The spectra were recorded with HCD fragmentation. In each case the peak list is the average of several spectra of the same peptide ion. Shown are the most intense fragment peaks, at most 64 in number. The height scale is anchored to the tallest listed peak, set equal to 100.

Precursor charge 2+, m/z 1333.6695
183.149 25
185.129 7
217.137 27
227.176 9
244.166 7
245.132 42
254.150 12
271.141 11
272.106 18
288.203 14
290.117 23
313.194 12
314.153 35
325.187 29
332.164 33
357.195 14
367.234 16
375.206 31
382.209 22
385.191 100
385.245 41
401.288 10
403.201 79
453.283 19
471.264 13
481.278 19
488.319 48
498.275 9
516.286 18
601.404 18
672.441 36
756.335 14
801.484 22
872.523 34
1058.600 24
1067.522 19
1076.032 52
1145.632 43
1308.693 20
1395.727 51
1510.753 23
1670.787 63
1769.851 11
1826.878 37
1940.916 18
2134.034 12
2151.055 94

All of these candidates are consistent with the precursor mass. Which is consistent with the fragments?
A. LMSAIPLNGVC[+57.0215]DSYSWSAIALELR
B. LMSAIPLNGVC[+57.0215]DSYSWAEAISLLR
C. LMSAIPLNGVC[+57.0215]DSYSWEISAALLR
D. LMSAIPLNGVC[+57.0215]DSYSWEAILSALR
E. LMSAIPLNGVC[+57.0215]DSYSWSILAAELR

LMSAIPLNGVC[+57.0215]DSYSWAEAISLLR (B).

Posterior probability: 0.99
Annotation: 385.191 -> b4-H2O | 2151.055 -> y19 | 403.201 -> b4 | 1670.787 -> y14 | 1076.032 -> y19 2+ | 1395.727 -> y12 | 488.319 -> y4 | 1145.632 -> y10 | 245.132 -> b2 | 385.245 -> internal-AISL | 1826.878 -> y16 | 672.441 -> y6 | 314.153 -> b3-H2O | 872.523 -> y8 | 332.164 -> b3 | 375.206 -> a4 | 325.187 -> internal-PLN | 217.137 -> a2 | 1058.600 -> y9 | 290.117 -> internal-MSA | 1510.753 -> y13 | 801.484 -> y7 | 382.209 -> internal-PLNG | 1308.693 -> y11 | 481.278 -> internal-PLNGV | 1067.522 -> y19-NH3 2+ | 272.106 -> internal-MSA-H2O | 1940.916 -> y17 | 516.286 -> b5 | 601.404 -> y5 | 288.203 -> y2 | 2134.034 -> y19-NH3 | 1769.851 -> y15 | 271.141 -> internal-NGV | 401.288 -> y3 | 498.275 -> b5-H2O | 227.176 -> internal-LL | 185.129 -> internal-AI